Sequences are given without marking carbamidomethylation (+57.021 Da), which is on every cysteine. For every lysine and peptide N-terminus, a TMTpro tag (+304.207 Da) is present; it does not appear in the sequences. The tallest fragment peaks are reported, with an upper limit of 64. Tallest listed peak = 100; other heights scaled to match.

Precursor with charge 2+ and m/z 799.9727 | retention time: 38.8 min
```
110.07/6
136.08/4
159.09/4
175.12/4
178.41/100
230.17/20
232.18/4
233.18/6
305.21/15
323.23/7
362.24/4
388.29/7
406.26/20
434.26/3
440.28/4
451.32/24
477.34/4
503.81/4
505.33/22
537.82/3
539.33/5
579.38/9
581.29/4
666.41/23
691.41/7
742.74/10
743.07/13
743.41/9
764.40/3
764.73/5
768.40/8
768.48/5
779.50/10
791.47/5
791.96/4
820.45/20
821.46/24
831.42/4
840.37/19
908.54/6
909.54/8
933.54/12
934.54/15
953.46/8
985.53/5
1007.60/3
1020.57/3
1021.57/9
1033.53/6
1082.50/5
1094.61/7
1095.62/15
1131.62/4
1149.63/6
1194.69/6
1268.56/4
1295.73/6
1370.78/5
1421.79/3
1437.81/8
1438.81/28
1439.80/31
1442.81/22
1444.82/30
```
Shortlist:
1. TVWEISQK [0.99]
Modifications: only the fixed ones; Calculated mass: 1597.9325 Da; Matched intensity: 26%; Bonds covered: 7 of 7; Source protein: Ribonucleoside-diphosphate reductase large subunit (RRM1, P23921); Position in protein: 682-689; Order not shown by the fragments: none
Fragment annotation:
ion	m/z
y1	451.32
y3	666.41
b2	505.33
b4	820.45
b1	406.26
tag ion	305.21
b5	933.54
y4	779.50
y2	579.38
b3	691.41
y6	1094.61
y5	908.54
imm(W)	159.09
a2	477.34
b6	1020.57

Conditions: The sample was taken from Homo sapiens. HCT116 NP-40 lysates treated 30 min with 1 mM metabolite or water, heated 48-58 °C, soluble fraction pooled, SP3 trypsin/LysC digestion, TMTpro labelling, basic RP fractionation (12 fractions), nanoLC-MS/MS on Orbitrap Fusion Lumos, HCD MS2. Conditions of this sample: strain: HCT116; material: cell lysate; extract: soluble fraction after 48-58 °C heat gradient; multiplexed treatments: water control, O-acetyl-ADP-ribose, ADP-ribose, nicotinamide, NAD, AMP (1 mM each). Protein digestion was performed with trypsin. Instrument = Orbitrap Fusion Lumos; fragmentation = HCD.